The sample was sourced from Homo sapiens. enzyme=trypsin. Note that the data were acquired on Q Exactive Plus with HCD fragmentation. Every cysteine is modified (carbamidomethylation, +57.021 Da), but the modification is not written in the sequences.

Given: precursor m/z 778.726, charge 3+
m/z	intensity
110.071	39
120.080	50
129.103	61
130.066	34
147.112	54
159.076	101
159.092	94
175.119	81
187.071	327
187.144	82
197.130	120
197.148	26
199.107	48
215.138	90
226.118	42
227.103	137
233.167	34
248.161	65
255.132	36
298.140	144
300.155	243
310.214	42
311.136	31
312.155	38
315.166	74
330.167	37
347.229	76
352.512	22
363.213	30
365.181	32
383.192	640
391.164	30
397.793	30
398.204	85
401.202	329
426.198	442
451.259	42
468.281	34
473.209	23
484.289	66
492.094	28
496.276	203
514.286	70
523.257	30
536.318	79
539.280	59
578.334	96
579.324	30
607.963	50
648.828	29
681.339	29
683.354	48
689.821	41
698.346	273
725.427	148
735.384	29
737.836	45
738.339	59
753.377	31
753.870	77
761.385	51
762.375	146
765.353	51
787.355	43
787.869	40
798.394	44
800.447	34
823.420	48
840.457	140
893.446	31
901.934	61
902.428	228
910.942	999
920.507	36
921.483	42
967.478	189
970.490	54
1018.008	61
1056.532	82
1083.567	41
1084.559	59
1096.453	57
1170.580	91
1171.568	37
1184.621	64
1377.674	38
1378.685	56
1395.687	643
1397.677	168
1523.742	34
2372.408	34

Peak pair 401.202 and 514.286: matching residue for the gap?
With a residue mass of 113.084, leucine or isoleucine (L/I) matches the gap of 113.084.

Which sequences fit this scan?
DALTLPEAQPQNSEN(deam)GALHVTK
Match probability: 99%

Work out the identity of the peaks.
{"y1 +K": 147.112, "y2 +T": 248.161, "y3 +V": 347.229, "y4 +H": 484.289, "y7 +GAL": 725.427, "y8 +N(deam)": 840.457, "y10 +SE": 1056.532, "y11 +N": 1170.580, "y13 +PQ": 1395.687, "y13++": 698.346, "y14 +Q": 1523.742, "y14++": 762.375, "y17++ +PEA": 910.942, "y18++ +L": 967.478, "y19++ +T": 1018.008, "b2 +DA": 187.071, "b3 +L": 300.155, "b4 +T": 401.202, "b5 +L": 514.286, "y1-H2O": 129.103, "y13-H2O": 1377.674, "y14-H2O++": 753.377, "y14-NH3++": 753.870, "y17-H2O++": 901.934, "y17-NH3++": 902.428, "b4-H2O": 383.192, "b5-H2O": 496.276, "a2": 159.076, "internal-LT-CO": 187.144, "internal-LT-H2O": 197.130, "internal-PE-CO": 199.107, "internal-LT": 215.138, "internal-QP": 226.118, "internal-PE": 227.103, "internal-PEA": 298.140, "internal-PEAQ": 426.198, "imm H": 110.071, "y13-H2O M+1": 1378.685}

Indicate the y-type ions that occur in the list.
y1, y2, y3, y4, y7, y8, y10, y11, y13, y14, y17, y18 and y19.

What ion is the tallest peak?
The signal at m/z 910.942 is annotated y17++: the last 17 residues (PEAQPQNSENGALHVTK), charge 2+.

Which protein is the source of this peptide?
TATA box-binding protein-associated factor RNA polymerase I subunit C (TAF1C, Q15572), residues 33 to 54.

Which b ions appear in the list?
b2, b3, b4 and b5.